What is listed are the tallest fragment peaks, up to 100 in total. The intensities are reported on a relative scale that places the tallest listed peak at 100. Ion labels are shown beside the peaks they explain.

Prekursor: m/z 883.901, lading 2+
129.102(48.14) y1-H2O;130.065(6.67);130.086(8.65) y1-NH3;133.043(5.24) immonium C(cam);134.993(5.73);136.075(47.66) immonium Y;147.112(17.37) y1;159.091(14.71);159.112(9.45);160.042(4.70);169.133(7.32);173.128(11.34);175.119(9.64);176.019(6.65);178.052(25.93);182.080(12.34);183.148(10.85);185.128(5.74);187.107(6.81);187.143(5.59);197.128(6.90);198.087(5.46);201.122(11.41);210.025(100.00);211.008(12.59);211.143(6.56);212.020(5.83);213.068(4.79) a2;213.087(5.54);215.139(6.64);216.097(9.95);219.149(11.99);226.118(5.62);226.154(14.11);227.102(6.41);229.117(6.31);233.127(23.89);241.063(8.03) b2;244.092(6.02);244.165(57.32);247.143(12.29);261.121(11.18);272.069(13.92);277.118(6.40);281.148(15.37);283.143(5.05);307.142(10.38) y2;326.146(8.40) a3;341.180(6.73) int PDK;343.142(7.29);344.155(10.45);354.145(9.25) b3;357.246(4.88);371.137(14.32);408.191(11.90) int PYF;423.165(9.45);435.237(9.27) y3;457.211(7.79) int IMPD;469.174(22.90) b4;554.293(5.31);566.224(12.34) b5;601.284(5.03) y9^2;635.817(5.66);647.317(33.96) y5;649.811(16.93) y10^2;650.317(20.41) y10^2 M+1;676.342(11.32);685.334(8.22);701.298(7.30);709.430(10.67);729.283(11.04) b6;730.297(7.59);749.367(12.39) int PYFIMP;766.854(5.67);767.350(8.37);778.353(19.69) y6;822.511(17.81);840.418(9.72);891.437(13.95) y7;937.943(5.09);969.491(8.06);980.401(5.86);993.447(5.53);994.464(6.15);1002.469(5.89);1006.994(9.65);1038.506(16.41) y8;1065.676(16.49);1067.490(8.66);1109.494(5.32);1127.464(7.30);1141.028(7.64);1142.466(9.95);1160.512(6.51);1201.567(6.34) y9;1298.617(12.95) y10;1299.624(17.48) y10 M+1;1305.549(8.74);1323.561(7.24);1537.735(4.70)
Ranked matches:
1) C(pyrocam)PLDPYFIMPDKC(cam)K (moderate, 75%)
2) something unlisted (very low, 25%)

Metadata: Species listed for the study: Homo sapiens and Mus musculus. Proteins were subjected to digestion with trypsin. Spectrometer: Q Exactive.